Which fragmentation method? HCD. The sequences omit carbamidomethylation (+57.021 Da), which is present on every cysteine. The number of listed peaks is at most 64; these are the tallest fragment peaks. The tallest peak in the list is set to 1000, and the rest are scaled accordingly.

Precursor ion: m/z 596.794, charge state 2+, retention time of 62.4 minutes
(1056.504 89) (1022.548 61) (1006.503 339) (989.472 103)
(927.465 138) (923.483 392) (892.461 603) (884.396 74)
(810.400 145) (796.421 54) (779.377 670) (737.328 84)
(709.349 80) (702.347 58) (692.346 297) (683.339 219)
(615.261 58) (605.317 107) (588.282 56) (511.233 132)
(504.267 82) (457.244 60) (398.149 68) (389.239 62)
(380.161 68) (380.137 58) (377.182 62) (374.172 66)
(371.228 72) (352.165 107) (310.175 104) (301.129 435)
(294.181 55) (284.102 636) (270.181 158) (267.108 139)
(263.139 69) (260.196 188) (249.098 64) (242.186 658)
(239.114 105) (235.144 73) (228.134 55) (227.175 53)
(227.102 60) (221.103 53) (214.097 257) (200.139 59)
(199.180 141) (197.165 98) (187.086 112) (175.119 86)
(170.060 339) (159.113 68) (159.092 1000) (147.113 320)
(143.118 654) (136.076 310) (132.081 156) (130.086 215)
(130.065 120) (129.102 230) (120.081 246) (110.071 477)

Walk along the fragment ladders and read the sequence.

For precursor m/z 596.794 and charge 2+: neutral mass 1191.573 Da.

We read the y series from the C-terminus, starting from water plus a proton (19.018):
y1 147.113: +128.095 = K
y2 260.196: +113.083 = L/I
y3 389.239: +129.043 = E
y4 504.267: +115.028 = D
y5 605.317: +101.050 = T
y6 692.346: +87.029 = S
y7 779.377: +87.031 = S
y8 892.461: +113.084 = L/I
y9 1006.503: +114.042 = N
Subtracting the last y ion from MH+: 186.08 = W

b fragments, read from the N-terminus, starting with one proton (1.007):
b2 301.129: +300.122 = a gap that may be H + Y, or N + W (this step gives no order)
b? 588.282: +287.153 = a gap that may be M + R (this step gives no order)

Peptide match WNLSSTDELK; calc. mass 1191.577 Da. These steps cannot tell L from I.

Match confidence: 0.99
Peaks accounted for:
y1-H2O+	129.10
y1-NH3+	130.09
y1+	147.11
immonium W	159.09
int(NL-CO)	200.14
int(NL)	228.13
y2-H2O+	242.19
y2+	260.20
b2-NH3+	284.10
b2+	301.13
y3-H2O+	371.23
y3+	389.24
y4+	504.27
b5+	588.28
y5+	605.32
y6+	692.35
y7+	779.38
y8+	892.46
y9-NH3+	989.47
y9+	1006.50